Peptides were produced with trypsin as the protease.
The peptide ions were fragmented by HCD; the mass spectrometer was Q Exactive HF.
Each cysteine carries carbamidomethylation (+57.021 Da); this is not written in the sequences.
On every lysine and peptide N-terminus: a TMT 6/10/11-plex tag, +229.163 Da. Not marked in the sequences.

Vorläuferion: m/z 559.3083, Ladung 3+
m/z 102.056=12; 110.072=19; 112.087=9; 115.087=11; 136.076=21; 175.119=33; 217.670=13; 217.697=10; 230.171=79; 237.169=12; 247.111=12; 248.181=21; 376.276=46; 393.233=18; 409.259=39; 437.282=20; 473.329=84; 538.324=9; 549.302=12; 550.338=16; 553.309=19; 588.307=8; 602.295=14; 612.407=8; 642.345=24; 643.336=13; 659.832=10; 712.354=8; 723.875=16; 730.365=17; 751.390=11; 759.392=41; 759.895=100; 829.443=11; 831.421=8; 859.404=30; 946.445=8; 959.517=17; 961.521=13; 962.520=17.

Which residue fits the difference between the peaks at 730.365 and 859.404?
The gap comes to 129.039. The residue that fits is glutamate (E), residue mass 129.043.

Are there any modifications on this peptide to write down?
Modifications to report: none.

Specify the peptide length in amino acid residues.
Length: 10 residues.

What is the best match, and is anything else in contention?
YYSSESTRPK
Match confidence: 99%

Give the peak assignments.
102.056 immonium E, 112.087 immonium R-NH3, 136.076 immonium Y, 230.171 intact tag, 237.169 y2++, 376.276 y1, 393.233 b1, 409.259 y5++, 473.329 y2, 553.309 prec-H2O+++, 602.295 b8++, 612.407 y3-NH3, 642.345 y9++, 643.336 b3, 712.354 b4-H2O, 730.365 b4, 859.404 b5, 946.445 b6

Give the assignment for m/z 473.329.
The ion at m/z 473.329 is y2, corresponding to the last 2 residues (PK), charge 1+.

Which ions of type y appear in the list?
y1, y2, y5 and y9.